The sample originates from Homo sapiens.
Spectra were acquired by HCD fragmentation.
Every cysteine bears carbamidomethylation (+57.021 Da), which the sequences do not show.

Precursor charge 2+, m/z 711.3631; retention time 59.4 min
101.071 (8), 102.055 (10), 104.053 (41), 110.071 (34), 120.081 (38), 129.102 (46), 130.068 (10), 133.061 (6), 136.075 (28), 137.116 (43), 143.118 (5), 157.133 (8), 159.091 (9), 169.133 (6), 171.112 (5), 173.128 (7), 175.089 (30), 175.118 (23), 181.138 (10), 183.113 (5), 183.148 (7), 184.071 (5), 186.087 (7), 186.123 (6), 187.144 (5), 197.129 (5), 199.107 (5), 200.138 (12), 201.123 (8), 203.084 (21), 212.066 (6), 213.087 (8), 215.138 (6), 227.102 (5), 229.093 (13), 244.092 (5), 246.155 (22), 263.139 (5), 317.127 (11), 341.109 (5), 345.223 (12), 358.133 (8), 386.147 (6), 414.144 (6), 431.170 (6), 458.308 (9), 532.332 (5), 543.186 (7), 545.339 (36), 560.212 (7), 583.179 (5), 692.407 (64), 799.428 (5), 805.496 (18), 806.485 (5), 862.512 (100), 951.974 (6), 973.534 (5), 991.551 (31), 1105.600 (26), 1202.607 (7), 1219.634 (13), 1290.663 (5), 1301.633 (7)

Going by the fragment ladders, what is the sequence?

With m/z 711.3631 and charge 2+, the precursor has a neutral mass of 1420.712 Da.

Take water plus a proton (19.018) as the start and read the y series from the C-terminus:
y1 175.118: +156.100 = R
y2 246.155: +71.037 = A
y3 345.223: +99.068 = V
y4 458.308: +113.085 = L/I
y5 545.339: +87.031 = S
y6 692.407: +147.068 = F
y7 805.496: +113.089 = L/I
y8 862.512: +57.016 = G
y9 991.551: +129.039 = E
y10 1105.600: +114.049 = N
y11 1219.634: +114.034 = N
MH+ exceeds the last y ion by 202.08, corresponding to a mass that would fit A + M, or T + T

b-ion ladder, read starting at the N-terminus, from a single proton (1.007):
b2 203.084: +202.077 = a mass that would fit A + M, or D + S, or T + T
b3 317.127: +114.043 = N
b4 431.170: +114.043 = N
b5 560.212: +129.042 = E

Together the steps give (202.077 Da)NNEGLFSLVAR, with each open stretch written as its mass. Any L could be I.

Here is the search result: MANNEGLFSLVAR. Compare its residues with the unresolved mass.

- MA: calculated 202.078, observed 202.077
Its calculated mass is 1420.713 Da, and the precursor gives 1420.712.

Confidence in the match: 0.99
What each peak is: 102.055: imm. E, 104.053: imm. M, 120.081: imm. F, 143.118: int. GL-CO, 171.112: int. GL, 173.128: int. SL-CO, 175.089: a2+, 175.118: y1+, 183.113: int. SL-H2O, 186.087: int. AN, 201.123: int. SL, 203.084: b2+, 229.093: int. NN, 244.092: int. NE, 246.155: y2+, 317.127: b3+, 345.223: y3+, 358.133: int. NNE, 414.144: b4-NH3+, 431.170: b4+, 458.308: y4+, 543.186: b5-NH3+, 545.339: y5+, 560.212: b5+, 692.407: y6+, 805.496: y7+, 862.512: y8+, 991.551: y9+, 1105.600: y10+, 1202.607: y11-NH3+, 1219.634: y11+